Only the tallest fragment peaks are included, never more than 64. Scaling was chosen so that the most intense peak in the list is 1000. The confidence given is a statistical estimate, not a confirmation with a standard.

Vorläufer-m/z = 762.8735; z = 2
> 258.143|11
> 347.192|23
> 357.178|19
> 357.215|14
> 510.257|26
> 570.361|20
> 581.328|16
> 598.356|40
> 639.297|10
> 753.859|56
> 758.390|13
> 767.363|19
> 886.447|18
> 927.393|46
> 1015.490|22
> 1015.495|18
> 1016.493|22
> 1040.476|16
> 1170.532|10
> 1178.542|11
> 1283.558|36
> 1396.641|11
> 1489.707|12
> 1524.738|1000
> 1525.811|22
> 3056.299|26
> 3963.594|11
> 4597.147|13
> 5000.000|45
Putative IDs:
#1 KLNEIC[+57.0215]QEYAEK	99%
Chemical formula: C65H105N17O23S | Calculated mass: 1523.7290 Da | Mass error: +2.3 ppm | Matched intensity: 89% | Cleavages seen: 8 of 11 | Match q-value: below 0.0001 | Precursor neutral mass: 1523.732 Da
Matched peaks:
* 1524.738 = p
* 753.859 = p-H2O++
* 927.393 = y7
* 598.356 = b5
* 1283.558 = y10
* 510.257 = y4
* 347.192 = y3
* 1016.493 = b8 M+1
* 1015.490 = b8
* 570.361 = a5
* 767.363 = y6
* 357.178 = int. LNE
* 886.447 = b7
* 581.328 = b5-NH3
* 1040.476 = y8
* 758.390 = b6
* 1396.641 = y11
* 258.143 = y2-H2O
* 1178.542 = b9
* 639.297 = y5

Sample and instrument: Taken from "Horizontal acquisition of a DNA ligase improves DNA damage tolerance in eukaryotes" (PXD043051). Sample from Adineta vaga. Sample conditions: material: whole animal soluble protein extract. The protein sample was treated with trypsin for digestion. The data come from timsTOF Pro.